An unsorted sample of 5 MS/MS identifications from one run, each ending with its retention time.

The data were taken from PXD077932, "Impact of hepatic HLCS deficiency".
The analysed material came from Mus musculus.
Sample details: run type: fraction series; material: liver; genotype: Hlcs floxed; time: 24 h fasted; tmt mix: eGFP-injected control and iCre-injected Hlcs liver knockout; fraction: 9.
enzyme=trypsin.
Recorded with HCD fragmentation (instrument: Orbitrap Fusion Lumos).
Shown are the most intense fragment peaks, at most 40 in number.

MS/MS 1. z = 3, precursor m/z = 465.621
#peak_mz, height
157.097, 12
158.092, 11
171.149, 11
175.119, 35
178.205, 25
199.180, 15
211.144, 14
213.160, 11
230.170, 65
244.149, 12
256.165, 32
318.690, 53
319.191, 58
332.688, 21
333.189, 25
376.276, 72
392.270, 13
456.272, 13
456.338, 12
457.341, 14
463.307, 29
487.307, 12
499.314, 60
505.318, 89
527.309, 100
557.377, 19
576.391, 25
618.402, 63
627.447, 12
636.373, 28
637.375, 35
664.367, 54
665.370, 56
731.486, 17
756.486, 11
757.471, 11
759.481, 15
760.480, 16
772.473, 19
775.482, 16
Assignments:
376.28 → y1 +K[TMT6plex]
505.32 → y2 +E
618.40 → y3 +I
731.49 → y4 +L
456.27 → b3 +RLW
527.31 → b4 +A
664.37 → b5 +H
332.69 → b5(2+)
487.31 → y2-H2O
499.31 → a4
636.37 → a5
230.17 → tag ion
ID: RLWAHLIEK[TMT6plex]
Conf.: 99%
Eluted at 52.8 min

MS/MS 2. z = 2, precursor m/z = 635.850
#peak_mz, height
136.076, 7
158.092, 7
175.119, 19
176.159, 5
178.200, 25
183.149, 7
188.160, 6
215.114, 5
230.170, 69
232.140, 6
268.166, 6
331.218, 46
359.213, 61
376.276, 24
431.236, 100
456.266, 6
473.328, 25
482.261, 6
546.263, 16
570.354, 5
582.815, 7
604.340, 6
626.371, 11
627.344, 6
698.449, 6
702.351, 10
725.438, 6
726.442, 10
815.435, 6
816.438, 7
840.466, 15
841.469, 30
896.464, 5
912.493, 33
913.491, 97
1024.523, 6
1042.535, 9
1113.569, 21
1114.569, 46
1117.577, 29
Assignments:
175.12 → y1 +R
232.14 → y2 +G
431.24 → y4 +AQ
546.26 → y5 +N[Deamidated]
702.35 → y7 +GV
815.44 → y8 +L
912.49 → y9 +P
359.21 → b1 +[TMT6plex]-E
456.27 → b2 +P
626.37 → b4 +LG
725.44 → b5 +V
840.47 → b6 +N[Deamidated]
158.09 → y1-NH3
215.11 → y2-NH3
331.22 → a1
627.34 → parent-NH3(2+)
268.17 → internal PLG
482.26 → internal PLGVN[Deamidated]
230.17 → tag ion
ID: [TMT6plex]-EPLGVN[Deamidated]AQGR
Conf.: 99%
Eluted at 35.5 min

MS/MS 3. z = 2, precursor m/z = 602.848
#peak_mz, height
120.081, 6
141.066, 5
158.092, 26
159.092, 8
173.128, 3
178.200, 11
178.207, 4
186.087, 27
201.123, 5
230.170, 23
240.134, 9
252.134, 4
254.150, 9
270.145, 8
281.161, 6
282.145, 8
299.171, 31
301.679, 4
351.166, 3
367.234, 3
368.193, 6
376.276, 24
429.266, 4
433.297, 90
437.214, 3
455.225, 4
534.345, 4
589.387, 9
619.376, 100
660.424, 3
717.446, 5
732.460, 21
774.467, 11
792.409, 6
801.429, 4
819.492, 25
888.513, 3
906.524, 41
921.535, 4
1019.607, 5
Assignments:
376.28 → y1 +K[TMT6plex]
433.30 → y2 +G
619.38 → y3 +W
732.46 → y4 +L
819.49 → y5 +S
906.52 → y6 +S
1019.61 → y7 +L
186.09 → b2 +NA
299.17 → b3 +L
888.51 → y6-H2O
281.16 → b3-H2O
282.15 → b3-NH3
368.19 → b4-H2O
455.23 → b5-H2O
158.09 → a2
173.13 → internal LS-CO
201.12 → internal LS
159.09 → immonium W
230.17 → tag ion
ID: NALSSLWGK[TMT6plex]
Conf.: 99%
Eluted at 63.0 min

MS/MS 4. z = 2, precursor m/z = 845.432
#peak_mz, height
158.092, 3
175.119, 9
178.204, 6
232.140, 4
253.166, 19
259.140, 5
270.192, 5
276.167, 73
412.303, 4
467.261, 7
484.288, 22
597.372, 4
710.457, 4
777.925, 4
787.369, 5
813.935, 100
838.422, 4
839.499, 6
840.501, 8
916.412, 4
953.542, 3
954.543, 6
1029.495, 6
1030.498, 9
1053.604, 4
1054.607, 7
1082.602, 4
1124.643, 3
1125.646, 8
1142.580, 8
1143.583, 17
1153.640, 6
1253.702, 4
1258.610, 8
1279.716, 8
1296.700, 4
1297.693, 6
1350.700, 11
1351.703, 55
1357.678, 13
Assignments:
175.12 → y1 +R
276.17 → y2 +T
270.19 → b2 +IR
484.29 → b4 +VD
597.37 → b5 +I
710.46 → b6 +L
839.50 → b7 +E
953.54 → b8 +N
158.09 → y1-NH3
259.14 → y2-NH3
787.37 → y7-CH4SO
916.41 → y8-CH4SO
1029.50 → y9-CH4SO
1142.58 → y10-CH4SO
253.17 → b2-NH3
467.26 → b4-NH3
1350.70 → b12-CH4SO
ID: IRVDILENQAM[Oxidation]DTR
Conf.: 99%
Eluted at 47.0 min

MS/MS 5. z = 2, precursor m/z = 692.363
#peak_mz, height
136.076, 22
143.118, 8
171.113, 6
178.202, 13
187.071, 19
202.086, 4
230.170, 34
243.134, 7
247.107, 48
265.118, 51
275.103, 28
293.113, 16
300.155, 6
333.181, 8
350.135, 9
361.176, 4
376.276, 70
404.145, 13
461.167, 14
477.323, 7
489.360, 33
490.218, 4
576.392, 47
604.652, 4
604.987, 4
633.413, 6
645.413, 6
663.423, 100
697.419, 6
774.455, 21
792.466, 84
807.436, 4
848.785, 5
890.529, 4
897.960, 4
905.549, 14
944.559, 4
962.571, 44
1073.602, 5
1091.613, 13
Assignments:
376.28 → y1 +K[TMT6plex]
489.36 → y2 +L
576.39 → y3 +S
663.42 → y4 +S
792.47 → y5 +E
905.55 → y6 +L
962.57 → y7 +G
1091.61 → y8 +E
293.11 → b2 +EY
645.41 → y4-H2O
774.46 → y5-H2O
944.56 → y7-H2O
1073.60 → y8-H2O
275.10 → b2-H2O
404.15 → b3-H2O
461.17 → b4-H2O
265.12 → a2
143.12 → internal GL-CO
171.11 → internal GL
187.07 → internal EG
243.13 → internal LE
300.16 → internal EGL
350.14 → internal YEG
136.08 → immonium Y
230.17 → tag ion
ID: EYEGLESSLK[TMT6plex]
Conf.: 99%
Eluted at 50.6 min